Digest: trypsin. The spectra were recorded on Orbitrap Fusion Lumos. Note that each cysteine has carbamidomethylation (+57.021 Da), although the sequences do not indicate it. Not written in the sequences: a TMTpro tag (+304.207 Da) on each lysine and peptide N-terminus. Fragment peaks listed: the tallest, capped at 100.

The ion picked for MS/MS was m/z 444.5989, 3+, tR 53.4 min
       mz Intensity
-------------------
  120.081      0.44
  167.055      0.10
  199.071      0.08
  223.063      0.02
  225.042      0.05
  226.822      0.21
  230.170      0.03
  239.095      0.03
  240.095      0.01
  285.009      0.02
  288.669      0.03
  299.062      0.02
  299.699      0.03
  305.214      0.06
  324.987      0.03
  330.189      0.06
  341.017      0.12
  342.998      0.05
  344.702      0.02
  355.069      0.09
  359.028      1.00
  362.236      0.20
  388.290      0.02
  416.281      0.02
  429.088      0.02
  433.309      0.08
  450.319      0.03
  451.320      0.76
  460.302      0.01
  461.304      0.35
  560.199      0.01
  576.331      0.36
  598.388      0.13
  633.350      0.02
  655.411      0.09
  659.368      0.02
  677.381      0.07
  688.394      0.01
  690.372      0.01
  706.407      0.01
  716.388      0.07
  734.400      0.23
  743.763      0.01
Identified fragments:
* 451.32 = y1
* 598.39 = y2
* 299.70 = y2++
* 655.41 = y3
* 362.24 = b1
* 461.30 = b2
* 576.33 = b3
* 677.38 = b4
* 734.40 = b5
* 659.37 = b4-H2O
* 716.39 = b5-H2O
* 433.31 = a2
* 706.41 = a5
* 120.08 = imm(F)
* 305.21 = tag ion
ID: GVDTGFK - 99%
Mods: only the fixed ones; Molecular formula: C48[13C]14H100N10[15N]4O17; Monoisotopic mass: 1330.7742 Da; Mass error: +0.5 ppm; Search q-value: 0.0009